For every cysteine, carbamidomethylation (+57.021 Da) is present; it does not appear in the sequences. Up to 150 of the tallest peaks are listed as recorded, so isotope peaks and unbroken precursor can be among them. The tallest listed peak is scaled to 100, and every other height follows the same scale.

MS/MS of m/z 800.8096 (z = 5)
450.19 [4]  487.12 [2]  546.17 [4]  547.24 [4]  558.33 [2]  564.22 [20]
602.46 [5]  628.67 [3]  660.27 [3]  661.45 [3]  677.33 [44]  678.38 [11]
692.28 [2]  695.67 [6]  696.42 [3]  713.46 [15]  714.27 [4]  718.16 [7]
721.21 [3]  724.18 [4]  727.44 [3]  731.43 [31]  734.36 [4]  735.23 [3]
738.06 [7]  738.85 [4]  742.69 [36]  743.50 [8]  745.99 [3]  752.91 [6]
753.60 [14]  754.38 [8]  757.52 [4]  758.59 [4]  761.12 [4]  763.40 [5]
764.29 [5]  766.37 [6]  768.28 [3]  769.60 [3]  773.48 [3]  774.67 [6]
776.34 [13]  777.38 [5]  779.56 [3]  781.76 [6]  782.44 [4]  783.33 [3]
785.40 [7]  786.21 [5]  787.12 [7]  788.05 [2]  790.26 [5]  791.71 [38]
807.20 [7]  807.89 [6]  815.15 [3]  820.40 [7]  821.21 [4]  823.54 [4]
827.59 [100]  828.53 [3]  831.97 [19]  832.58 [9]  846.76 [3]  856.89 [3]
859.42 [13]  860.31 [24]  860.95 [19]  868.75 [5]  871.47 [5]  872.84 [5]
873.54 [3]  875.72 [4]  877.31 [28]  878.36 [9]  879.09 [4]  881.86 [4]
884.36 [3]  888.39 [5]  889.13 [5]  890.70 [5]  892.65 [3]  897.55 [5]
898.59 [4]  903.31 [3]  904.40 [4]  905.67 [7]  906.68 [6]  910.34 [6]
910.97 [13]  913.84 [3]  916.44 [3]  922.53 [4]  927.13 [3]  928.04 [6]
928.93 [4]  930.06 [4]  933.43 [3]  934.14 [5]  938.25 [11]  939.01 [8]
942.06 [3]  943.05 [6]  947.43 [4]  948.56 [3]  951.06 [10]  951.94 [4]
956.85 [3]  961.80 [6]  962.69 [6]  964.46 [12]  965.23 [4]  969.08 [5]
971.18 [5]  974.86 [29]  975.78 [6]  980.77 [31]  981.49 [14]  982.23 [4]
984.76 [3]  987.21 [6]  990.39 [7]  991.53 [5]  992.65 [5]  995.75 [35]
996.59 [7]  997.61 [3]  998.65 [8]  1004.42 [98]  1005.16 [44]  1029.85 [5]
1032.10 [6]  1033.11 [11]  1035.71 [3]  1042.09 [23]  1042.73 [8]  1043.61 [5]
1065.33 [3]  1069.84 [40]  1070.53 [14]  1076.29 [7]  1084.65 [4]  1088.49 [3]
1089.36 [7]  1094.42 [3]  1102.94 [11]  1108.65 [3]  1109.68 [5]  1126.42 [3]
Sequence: SPLPNHVITMLNNFPHNLHPMTQFSAAITVLNSESK (prob. 90%)
Mods: none
Elemental formula: C178H279N49O52S2
Calculated mass: 3999.0135 Da
Matched intensity: 21%
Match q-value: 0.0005
Residues whose order the peaks leave open: S1-L18, H19-A27, S33-K36
Fragment assignments: y4 (450.19); y5 (564.22); y6 (677.33); y6 13C (678.38); y7 (776.34); y7 13C (777.38); y8-H2O (859.42); y8-NH3 (860.31); y8 (877.31); y8 13C (878.36); y18++ (981.49); b27+++ (1004.42)

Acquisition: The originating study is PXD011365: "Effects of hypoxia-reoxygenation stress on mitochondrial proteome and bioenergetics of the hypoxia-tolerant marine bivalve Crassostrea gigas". Sample: Magallana gigas. Recorded for this sample: material: gill mitochondria; extract: phosphoprotein-enriched mitochondrial proteins. Proteolysis was carried out with trypsin. The fragment scans are low resolution (about ±0.5 m/z).